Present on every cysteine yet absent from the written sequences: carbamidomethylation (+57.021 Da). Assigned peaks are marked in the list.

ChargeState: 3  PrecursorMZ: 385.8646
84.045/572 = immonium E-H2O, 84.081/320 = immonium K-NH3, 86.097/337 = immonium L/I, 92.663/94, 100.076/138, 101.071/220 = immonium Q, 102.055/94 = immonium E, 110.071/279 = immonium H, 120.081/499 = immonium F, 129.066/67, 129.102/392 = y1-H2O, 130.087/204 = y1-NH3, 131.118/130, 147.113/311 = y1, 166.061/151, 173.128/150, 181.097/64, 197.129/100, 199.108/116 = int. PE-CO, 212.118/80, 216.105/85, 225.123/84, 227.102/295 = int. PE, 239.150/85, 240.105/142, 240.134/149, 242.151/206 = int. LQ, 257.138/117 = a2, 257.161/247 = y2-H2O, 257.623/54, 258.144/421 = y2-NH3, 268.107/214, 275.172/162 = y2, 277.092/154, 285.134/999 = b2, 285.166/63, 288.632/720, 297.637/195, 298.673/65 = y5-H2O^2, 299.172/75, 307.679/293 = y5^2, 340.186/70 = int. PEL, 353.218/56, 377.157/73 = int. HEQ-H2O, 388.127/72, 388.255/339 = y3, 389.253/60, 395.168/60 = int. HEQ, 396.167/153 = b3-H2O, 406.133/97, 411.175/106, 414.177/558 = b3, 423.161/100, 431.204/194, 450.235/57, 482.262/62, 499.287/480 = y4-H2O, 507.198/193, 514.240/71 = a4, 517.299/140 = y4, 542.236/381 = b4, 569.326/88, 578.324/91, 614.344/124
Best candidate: FHEQPELQK
Assignment confidence: 0.99
Alternative assignments: none found
Modified residues: none | Chemical formula: C52H78N14O16 | Precursor error: -0.0 ppm | Bonds covered: 7 of 8 | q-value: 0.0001

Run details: Source organism: Homo sapiens. Experimental condition: material: saliva. The peptides come from proteins digested with trypsin. For these measurements the instrument was Q Exactive and fragmentation was done by HCD.